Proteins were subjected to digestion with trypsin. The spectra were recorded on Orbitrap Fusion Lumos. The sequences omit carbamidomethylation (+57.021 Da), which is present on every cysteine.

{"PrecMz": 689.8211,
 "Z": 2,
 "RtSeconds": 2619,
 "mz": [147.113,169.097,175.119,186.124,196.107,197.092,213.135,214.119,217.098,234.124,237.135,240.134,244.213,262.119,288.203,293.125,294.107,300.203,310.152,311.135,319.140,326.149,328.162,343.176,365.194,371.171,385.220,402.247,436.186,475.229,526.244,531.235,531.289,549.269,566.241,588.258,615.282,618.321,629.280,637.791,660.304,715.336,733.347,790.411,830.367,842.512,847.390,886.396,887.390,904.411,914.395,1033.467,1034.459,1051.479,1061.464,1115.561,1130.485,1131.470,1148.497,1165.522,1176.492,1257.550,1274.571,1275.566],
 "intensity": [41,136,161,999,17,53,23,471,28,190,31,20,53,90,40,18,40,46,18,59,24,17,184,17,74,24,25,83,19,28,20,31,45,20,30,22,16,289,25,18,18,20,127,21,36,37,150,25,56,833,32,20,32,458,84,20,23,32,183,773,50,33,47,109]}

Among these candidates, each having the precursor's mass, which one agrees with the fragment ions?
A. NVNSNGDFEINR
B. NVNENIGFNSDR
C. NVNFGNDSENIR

C, sequence NVNFGNDSENIR. Count of matched b and y ions: 8 for A, 6 for B and 14 for C.

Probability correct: 99%
Ion assignments: y1+ (175.12), a2+ (186.12), b2-H2O+ (196.11), b2-NH3+ (197.09), b2+ (214.12), internal NF-CO (234.12), internal NF (262.12), y2+ (288.20), b3-H2O+ (310.15), b3-NH3+ (311.14), internal NFG (319.14), b3+ (328.16), y3-NH3+ (385.22), y3+ (402.25), b4+ (475.23), y9++ (526.24), y4+ (531.29), y5+ (618.32), y6-H2O+ (715.34), y6+ (733.35), y7-NH3+ (830.37), y7+ (847.39), y8-H2O+ (886.40), y8-NH3+ (887.39), y8+ (904.41), y9-H2O+ (1033.47), y9-NH3+ (1034.46), y9+ (1051.48), y10-NH3+ (1148.50), y10+ (1165.52)